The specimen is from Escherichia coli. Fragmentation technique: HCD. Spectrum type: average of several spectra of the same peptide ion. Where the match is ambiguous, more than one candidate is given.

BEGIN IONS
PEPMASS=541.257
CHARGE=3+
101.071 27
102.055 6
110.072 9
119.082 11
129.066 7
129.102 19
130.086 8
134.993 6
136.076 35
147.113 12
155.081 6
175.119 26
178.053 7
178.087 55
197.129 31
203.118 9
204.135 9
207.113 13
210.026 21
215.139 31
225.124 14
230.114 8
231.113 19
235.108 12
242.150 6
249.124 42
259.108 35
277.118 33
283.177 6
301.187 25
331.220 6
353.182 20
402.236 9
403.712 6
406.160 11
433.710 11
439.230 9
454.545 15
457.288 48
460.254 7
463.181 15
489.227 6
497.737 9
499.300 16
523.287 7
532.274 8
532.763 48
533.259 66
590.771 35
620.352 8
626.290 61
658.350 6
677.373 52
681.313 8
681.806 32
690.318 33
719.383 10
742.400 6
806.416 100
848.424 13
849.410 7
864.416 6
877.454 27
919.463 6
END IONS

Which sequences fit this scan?
ELQADAQAYGDERR
Confidence: 99%

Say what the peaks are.
y1+ (175.119), y2+ (331.220), y7++ (433.710), y8++ (497.737), y9++ (533.259), y10++ (590.771), y11++ (626.290), y12++ (690.318), y8-NH3++ (489.227), y12-H2O++ (681.313), y12-NH3++ (681.806), b2-H2O+ (225.124), b3-H2O+ (353.182), a1+ (102.055), a2+ (215.139), immonium Q (101.071), immonium Y (136.076)

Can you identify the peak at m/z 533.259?
The annotation at m/z 533.259 is y9++, which stands for the last 9 residues (AQAYGDERR), charge 2+.

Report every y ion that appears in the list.
y1, y2, y7, y8, y9, y10, y11 and y12.